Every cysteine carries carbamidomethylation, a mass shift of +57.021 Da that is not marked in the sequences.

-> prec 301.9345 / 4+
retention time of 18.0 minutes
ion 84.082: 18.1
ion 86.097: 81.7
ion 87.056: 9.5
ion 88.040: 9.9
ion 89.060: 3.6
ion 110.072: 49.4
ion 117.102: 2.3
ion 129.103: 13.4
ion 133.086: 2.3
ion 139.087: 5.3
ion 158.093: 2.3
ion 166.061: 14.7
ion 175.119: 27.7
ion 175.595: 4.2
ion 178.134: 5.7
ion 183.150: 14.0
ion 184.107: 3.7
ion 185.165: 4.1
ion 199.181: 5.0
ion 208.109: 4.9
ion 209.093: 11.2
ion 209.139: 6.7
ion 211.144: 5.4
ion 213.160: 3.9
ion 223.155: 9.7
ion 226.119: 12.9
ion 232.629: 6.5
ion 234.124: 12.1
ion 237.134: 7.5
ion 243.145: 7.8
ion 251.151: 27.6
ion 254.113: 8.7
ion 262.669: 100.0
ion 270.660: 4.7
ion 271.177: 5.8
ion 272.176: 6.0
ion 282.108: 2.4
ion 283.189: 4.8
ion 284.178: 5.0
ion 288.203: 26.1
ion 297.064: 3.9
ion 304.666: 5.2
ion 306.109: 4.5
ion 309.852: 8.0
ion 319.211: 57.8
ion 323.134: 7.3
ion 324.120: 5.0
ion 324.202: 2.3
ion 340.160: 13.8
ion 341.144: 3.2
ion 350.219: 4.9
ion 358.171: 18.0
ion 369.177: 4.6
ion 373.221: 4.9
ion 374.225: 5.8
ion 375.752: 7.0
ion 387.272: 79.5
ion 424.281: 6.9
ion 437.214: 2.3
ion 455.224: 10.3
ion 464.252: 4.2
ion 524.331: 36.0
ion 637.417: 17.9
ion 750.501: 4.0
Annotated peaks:
175.119 → y1 +R
288.203 → y2 +L
387.272 → y3 +V
524.331 → y4 +H
262.669 → y4^2
637.417 → y5 +L
319.211 → y5^2
750.501 → y6 +I
375.752 → y6^2
424.281 → y7^2 +P
283.189 → y7^3
243.145 → b2 +NK
358.171 → b3 +D
455.224 → b4 +P
158.093 → y1-NH3
271.177 → y2-NH3
226.119 → b2-NH3
340.160 → b3-H2O
341.144 → b3-NH3
437.214 → b4-H2O
87.056 → a1
183.150 → internal PI-CO
185.165 → internal VL-CO
209.139 → internal HV-CO
211.144 → internal PI
213.160 → internal VL
223.155 → internal LH-CO
237.134 → internal HV
251.151 → internal LH
350.219 → internal LHV
84.082 → K-NH3 immonium
86.097 → L/I immonium
88.040 → D immonium
110.072 → H immonium
Likeliest peptide: NKDPILHVLR (99%)
Precursor mass error: +0.1 ppm | Matched intensity: 80% | Backbone bonds with an ion: 8 of 9 | Protein match: Methyltransferase-like 26 (METTL26, Q96S19) | Residues: 10-19 | Protein's organism: Homo sapiens

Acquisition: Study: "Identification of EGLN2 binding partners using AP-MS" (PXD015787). The sample was taken from Homo sapiens. Sample conditions: material: cell lysate GST pull-down; extract: GST affinity purification, tryptic peptides. Enzymatic digestion was performed using trypsin. Tandem mass spectra were obtained on Q Exactive by means of HCD fragmentation.